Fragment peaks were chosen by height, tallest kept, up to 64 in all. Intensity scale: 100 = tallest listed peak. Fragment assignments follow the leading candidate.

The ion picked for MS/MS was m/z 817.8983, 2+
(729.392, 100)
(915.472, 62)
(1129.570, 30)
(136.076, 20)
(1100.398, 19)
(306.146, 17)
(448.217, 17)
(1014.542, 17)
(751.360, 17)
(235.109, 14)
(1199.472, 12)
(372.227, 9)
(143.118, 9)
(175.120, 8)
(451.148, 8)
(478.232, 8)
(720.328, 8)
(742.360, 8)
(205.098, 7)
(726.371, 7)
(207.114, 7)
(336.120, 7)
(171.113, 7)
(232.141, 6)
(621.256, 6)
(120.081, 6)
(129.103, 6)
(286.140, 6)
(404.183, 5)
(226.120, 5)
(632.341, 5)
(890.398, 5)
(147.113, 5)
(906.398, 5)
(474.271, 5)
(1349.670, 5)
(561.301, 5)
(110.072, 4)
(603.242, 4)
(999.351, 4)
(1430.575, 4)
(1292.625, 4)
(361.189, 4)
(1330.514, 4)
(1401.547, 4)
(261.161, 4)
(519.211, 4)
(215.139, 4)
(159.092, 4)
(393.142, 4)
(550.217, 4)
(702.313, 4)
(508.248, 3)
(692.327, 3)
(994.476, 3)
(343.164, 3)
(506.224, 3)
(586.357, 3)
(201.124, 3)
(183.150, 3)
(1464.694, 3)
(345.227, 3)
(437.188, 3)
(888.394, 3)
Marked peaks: 175.120 y1 +R | 232.141 y2 +G | 361.189 y3 +E | 448.217 y4 +S | 561.301 y5 +I | 632.341 y6 +A | 729.392 y7 +P | 915.472 y8 +W | 1014.542 y9 +V | 1129.570 y10 +D | 1292.625 y11 +Y | 1349.670 y12 +G | 1464.694 y13 +D | 171.113 b2 +GL | 286.140 b3 +D | 343.164 b4 +G | 506.224 b5 +Y | 621.256 b6 +D | 720.328 b7 +V | 906.398 b8 +W | 603.242 b6-H2O | 702.313 b7-H2O | 888.394 b8-H2O | 143.118 a2 | 478.232 a5 | 692.327 a7 | 201.124 int(IS) | 336.120 int(DGY) | 451.148 int(DGYD) | 136.076 imm Y | 159.092 imm W
Putative IDs: {"GLDGYDVWPAISEGR": "high, 99%"}
Modifications: none
Formula: C73H107N19O24
Intensity explained: 64%
Source protein: Arylsulfatase I (ARSI, Q5FYB1)
Order taken from the database: G1-L2

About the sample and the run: This sample is of Homo sapiens origin. Fragmentation method: HCD.